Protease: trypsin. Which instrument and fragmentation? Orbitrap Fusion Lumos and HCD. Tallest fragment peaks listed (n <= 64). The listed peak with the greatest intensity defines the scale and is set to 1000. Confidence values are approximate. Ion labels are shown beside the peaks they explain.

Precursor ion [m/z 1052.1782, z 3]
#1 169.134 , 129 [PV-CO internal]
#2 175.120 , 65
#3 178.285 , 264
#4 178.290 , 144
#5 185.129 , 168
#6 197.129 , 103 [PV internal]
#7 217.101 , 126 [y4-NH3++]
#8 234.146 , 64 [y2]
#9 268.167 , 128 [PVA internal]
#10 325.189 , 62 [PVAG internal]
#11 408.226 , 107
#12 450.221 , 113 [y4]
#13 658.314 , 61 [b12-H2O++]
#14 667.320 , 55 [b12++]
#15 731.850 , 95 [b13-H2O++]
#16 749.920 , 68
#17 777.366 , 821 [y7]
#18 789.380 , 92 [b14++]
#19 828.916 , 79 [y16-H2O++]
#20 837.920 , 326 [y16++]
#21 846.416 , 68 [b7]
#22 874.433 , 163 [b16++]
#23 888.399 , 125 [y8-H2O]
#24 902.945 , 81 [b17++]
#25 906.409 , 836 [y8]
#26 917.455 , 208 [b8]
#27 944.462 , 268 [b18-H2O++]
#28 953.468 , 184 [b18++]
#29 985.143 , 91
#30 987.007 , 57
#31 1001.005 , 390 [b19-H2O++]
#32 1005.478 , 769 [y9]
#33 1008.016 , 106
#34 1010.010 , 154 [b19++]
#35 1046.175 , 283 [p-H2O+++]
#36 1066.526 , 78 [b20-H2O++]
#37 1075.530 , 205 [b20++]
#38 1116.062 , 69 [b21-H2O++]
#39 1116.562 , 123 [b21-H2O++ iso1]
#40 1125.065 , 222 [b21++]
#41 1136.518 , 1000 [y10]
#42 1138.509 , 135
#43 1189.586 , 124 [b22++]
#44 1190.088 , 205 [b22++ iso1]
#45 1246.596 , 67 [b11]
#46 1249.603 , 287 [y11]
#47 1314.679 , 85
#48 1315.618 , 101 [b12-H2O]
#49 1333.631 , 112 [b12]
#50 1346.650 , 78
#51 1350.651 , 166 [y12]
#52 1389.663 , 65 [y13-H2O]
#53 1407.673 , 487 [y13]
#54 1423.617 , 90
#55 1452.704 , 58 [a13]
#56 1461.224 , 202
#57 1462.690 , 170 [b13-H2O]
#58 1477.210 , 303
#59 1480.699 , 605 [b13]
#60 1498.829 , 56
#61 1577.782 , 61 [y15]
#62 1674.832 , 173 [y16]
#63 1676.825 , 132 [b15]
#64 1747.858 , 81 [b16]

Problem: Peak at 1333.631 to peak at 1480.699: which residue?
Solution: The step is 147.068; phenylalanine (F) has residue mass 147.068 and matches it.

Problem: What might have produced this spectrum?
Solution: LIDYGFHAPTMSFPVAGTLMVEPTESESK
ID confidence: confident, 99%

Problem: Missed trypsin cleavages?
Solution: Missed sites: 0.

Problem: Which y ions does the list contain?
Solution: y2, y4, y7, y8, y9, y10, y11, y12, y13, y15 and y16.

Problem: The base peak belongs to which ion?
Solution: m/z 1136.518 is due to y10, that is, the last 10 residues (MVEPTESESK), charge 1+.

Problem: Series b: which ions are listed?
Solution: b7, b8, b11, b12, b13, b14, b15, b16, b17, b18, b19, b20, b21 and b22.